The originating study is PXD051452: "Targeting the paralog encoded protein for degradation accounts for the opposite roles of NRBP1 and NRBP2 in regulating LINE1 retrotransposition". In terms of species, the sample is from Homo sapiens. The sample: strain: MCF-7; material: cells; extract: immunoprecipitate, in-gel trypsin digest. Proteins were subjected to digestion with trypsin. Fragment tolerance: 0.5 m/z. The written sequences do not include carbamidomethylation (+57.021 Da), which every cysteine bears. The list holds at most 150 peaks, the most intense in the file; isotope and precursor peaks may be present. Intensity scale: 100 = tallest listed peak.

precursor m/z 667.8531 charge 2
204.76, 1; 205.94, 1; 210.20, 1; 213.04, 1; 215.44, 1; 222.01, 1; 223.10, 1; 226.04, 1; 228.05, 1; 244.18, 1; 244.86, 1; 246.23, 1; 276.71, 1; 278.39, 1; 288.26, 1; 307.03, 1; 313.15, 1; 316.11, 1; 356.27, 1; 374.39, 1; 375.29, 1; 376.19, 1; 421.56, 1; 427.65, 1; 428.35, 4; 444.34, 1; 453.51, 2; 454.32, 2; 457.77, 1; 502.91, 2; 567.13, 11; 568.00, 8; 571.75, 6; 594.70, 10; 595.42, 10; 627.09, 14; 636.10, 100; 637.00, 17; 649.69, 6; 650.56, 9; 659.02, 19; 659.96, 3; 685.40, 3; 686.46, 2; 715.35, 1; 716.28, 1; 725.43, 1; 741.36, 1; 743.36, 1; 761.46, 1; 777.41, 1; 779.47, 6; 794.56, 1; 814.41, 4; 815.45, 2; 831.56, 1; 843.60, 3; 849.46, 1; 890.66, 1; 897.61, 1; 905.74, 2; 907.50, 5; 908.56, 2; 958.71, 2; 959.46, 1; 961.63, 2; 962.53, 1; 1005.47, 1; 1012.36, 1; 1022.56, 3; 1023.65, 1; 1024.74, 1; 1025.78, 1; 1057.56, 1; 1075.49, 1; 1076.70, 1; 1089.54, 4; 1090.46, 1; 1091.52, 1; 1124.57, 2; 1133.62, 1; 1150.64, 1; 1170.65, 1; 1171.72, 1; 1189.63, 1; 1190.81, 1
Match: LAQDKEEM[Oxidation]KVK (confidence 0.99)
Error: +0.4 ppm
Explained intensity: 25%
Bond coverage: 7 of 10
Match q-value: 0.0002
From protein: Golgin subfamily A member 2 (GOLGA2, Q08379)
Protein positions: 871-881
Residues the ladder does not order: L1-Q3, M8-K9
Fragment assignments: 428.35 -> b(4), 502.91 -> y(8)-18^2+, 594.70 -> b(10)^2+, 650.56 -> y(5), 659.02 -> precursor-18^2+, 685.40 -> b(6), 686.46 -> b(6) 13C, 779.47 -> y(6), 814.41 -> b(7), 815.45 -> b(7) 13C, 907.50 -> y(7), 908.56 -> y(7) 13C, 1022.56 -> y(8), 1023.65 -> y(8) 13C, 1089.54 -> b(9), 1090.46 -> b(9) 13C